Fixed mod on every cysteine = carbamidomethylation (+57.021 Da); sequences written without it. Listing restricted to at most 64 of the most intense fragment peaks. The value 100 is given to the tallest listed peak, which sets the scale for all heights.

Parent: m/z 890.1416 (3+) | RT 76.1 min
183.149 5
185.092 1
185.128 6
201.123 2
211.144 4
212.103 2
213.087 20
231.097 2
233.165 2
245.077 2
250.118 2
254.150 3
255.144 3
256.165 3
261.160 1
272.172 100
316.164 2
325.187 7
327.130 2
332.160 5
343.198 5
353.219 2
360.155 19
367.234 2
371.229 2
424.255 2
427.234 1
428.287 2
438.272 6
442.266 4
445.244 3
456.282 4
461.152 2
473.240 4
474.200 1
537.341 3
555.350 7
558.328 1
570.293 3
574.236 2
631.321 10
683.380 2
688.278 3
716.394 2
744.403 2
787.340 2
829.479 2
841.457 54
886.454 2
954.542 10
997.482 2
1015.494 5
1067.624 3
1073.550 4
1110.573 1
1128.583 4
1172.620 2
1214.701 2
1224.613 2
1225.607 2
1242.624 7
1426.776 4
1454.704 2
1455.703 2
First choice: AIASLVSDEELNPDFILPLPFDPR
Confidence: fairly confident
Calculated monoisotopic mass: 2667.3796 Da; Error: +8.8 ppm; Share of listed intensity explained: 88%; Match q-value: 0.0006; From protein: Malic protein NAD-binding protein (Cthe_0344, A3DCA3); Residues: 346-369; Order taken from the database: A1-I2, S7-E9, P13-D14, P20-D22, P23-R24
Peak assignments: 272.17 y2; 631.32 y5; 316.16 y5(2+); 744.40 y6; 841.46 y7; 954.54 y8; 1067.62 y9; 1214.70 y10; 1426.78 y12; 185.13 b2; 256.17 b3; 343.20 b4; 456.28 b5; 555.35 b6; 886.45 b9; 1015.49 b10; 1128.58 b11; 1242.62 b12; 1454.70 b14; 255.14 y2-NH3; 325.19 b4-H2O; 438.27 b5-H2O; 537.34 b6-H2O; 997.48 b10-H2O; 1110.57 b11-H2O; 1224.61 b12-H2O; 428.29 a5; 183.15 internal-LP-CO; 185.09 internal-PD-CO; 201.12 internal-SL; 211.14 internal-LP; 212.10 internal-NP; 213.09 internal-PD; 233.17 internal-FI-CO; 245.08 internal-DE; 261.16 internal-FI; 327.13 internal-NPD; 360.16 internal-PDF; 371.23 internal-ASLV; 461.15 internal-SDEE; 473.24 internal-PDFI; 474.20 internal-NPDF; 570.29 internal-PLPFD; 683.38 internal-PDFILP; 1225.61 b12-H2O 13C; 1455.70 b14 13C

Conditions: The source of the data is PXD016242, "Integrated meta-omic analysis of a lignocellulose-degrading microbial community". Sample conditions: organism: SEM1b microbial consortium (Ruminiclostridium thermocellum, Coprothermobacter proteolyticus, Methanothermobacter thermautotrophicus and others); material: cells from culture; medium: spruce cellulose medium; time: 23 h. The digesting enzyme was trypsin. How were the spectra acquired? On Q Exactive, using HCD.